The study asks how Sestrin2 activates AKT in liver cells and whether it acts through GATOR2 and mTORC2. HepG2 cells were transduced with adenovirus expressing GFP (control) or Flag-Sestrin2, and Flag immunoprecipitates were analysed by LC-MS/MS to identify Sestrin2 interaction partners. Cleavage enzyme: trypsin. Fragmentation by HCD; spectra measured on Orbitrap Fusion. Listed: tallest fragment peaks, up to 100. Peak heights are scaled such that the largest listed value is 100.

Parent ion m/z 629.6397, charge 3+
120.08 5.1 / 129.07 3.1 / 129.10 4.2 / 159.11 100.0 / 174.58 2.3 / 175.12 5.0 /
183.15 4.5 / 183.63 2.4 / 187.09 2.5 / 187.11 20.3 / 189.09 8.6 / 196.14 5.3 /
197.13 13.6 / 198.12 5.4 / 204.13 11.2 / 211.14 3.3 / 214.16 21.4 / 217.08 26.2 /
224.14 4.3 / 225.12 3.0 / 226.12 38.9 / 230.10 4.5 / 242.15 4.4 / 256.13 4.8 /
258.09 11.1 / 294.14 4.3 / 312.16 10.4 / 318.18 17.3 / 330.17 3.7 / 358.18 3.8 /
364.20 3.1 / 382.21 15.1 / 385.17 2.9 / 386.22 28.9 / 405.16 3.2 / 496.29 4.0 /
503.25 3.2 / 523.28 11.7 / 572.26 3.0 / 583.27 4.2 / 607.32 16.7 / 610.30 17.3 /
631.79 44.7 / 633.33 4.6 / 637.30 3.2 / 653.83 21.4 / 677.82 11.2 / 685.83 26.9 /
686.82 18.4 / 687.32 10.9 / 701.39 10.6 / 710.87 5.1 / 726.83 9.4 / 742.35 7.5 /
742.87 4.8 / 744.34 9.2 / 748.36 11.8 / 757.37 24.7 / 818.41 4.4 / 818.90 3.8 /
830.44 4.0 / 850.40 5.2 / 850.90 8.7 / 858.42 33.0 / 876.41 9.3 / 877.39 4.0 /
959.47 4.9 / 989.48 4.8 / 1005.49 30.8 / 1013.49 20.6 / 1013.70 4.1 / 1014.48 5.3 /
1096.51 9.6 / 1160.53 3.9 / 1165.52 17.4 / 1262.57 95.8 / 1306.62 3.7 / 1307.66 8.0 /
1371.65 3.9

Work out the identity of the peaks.
y1 (175.12); y3 (386.22); y4 (523.28); y5 (610.30); y6 (757.37); y7 (858.42); y8 (1005.49); y8²⁺ (503.25); y9 (1165.52); y9²⁺ (583.27); y10 (1262.57); y10²⁺ (631.79); y12²⁺ (744.34); b2 (242.15); y11-H2O²⁺ (686.82); y11-NH3²⁺ (687.32); b2-H2O (224.14); b2-NH3 (225.12); b3-NH3 (312.16); b4-H2O (382.21); b6-H2O (607.32); b13-H2O²⁺ (742.35); a2 (214.16); internal PQ-CO (198.12); internal PQ (226.12); internal PC[Carbamidomethyl]-CO (230.10); internal SAP (256.13); internal PC[Carbamidomethyl] (258.09); imm. F (120.08)

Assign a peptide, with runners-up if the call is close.
QLSAPQPC[Carbamidomethyl]FTFSHPNR
How sure: 99%

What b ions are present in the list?
b2.

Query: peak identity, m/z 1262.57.
The signal at m/z 1262.57 corresponds to y10, namely the last 10 residues (PCFTFSHPNR), charge 1+.